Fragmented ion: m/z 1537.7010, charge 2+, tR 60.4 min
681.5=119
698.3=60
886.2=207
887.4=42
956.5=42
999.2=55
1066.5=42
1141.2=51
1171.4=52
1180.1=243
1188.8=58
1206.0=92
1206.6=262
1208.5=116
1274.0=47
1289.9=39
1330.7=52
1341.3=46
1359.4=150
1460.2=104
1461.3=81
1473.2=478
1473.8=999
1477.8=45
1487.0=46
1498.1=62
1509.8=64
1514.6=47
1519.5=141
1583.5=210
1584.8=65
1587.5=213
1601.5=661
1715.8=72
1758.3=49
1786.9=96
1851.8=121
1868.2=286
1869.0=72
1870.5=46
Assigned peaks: 681.5 (y6); 698.3 (b7-H2O); 886.2 (b9); 887.4 (b9 13C); 1180.1 (y22^2+); 1206.6 (y11); 1330.7 (y25^2+); 1359.4 (b13); 1473.8 (y14); 1583.5 (b15-H2O); 1584.8 (b15-NH3); 1601.5 (b15); 1715.8 (y16); 1786.9 (y17); 1851.8 (b18-NH3)
Proposed sequence: [+27.9949]-LSGEDADGLLC[+57.0215]EAQNPGLPSEVITC[+57.0215]GESK
Estimated probability: 0.35

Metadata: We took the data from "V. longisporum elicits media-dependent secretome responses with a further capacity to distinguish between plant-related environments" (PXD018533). Derived from Verticillium longisporum. Conditions of this sample: strain: Vl43; material: culture supernatant (exoproteome); medium: simulated xylem medium; time: 4 days in test medium after 4 days pre-culture. Digestion enzyme: trypsin. MS/MS on LTQ Orbitrap Velos, fragmentation by CID. Expect fragment mass errors of up to 0.5 m/z.